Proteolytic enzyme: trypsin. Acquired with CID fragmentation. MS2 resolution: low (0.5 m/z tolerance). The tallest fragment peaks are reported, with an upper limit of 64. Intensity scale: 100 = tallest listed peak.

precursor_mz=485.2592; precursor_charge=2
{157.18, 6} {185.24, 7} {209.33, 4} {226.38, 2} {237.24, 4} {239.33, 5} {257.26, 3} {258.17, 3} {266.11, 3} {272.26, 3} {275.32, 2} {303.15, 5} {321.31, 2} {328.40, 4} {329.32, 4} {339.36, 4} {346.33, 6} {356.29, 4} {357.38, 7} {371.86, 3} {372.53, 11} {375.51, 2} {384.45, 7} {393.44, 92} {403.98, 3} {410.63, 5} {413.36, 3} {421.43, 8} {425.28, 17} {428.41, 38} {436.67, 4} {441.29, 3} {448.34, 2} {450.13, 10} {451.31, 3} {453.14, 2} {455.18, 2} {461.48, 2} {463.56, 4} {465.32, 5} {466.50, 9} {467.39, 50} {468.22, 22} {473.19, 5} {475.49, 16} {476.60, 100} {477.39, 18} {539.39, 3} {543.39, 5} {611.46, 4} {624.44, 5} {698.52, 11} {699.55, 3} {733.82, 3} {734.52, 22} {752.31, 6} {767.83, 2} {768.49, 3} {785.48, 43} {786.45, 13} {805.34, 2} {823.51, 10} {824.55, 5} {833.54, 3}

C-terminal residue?
Lysine, symbol K.

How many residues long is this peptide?
The peptide has 9 residues.

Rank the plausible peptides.
  ALSSQHQAK: high

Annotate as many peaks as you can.
346.33 is y3+, 611.46 is y5+, 698.52 is y6+, 785.48 is y7+, 393.44 is y7++, 450.13 is y8++, 185.24 is b2+, 272.26 is b3+, 624.44 is b6+, 823.51 is b8+, 329.32 is y3-NH3+, 768.49 is y7-NH3+, 734.52 is b7-H2O+, 157.18 is a2+, 476.60 is precursor-H2O++, 699.55 is y6+ isotope, 786.45 is y7+ isotope, 824.55 is b8+ isotope

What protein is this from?
Endoplasmic reticulum chaperone BIP (GRP78, Q75W49), residues 303 to 311; it is shared, with other genes numbering 1.

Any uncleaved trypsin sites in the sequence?
None.

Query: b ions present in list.
b2, b3, b6 and b8.